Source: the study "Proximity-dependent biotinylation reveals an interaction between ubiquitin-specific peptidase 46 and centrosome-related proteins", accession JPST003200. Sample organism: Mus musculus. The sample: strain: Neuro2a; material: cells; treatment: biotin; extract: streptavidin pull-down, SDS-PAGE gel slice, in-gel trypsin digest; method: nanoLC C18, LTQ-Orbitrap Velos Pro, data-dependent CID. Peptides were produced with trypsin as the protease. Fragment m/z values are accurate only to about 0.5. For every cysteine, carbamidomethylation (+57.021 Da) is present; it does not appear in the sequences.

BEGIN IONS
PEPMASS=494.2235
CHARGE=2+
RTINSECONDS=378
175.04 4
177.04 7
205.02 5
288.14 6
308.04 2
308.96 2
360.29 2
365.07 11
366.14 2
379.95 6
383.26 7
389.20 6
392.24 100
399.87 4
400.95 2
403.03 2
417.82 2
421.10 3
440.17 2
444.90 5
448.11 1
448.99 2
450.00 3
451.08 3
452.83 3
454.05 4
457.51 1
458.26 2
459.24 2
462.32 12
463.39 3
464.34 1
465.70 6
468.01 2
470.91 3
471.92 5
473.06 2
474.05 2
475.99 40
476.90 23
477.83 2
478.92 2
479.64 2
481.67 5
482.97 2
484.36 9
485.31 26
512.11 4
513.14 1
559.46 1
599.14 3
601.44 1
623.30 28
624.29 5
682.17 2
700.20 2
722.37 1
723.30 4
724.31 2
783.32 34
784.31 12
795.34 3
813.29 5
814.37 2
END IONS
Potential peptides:
  GFCM[Oxidation]STLR [almost certain, 99%]
Mods: oxidation on M4
Error: +1.1 ppm
Intensity explained: 68%
Bonds covered: 7 of 7
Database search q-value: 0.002
Source protein: WD repeat-containing protein 48 (Wdr48, Q8BH57)
Residues: 107-114
What each peak is: 392.24 [y6++], 475.99 [y4], 783.32 [y6], 623.30 [y5], 485.31 [parent-H2O++], 784.31 [y6 M+1], 365.07 [b3], 177.04 [a2], 465.70 [y7++], 288.14 [y2], 389.20 [y3], 624.29 [y5 M+1], 813.29 [b7], 205.02 [b2], 512.11 [b4], 175.04 [y1], 599.14 [b5], 795.34 [b7-H2O], 366.14 [b3 M+1], 814.37 [b7 M+1], 513.14 [b4 M+1]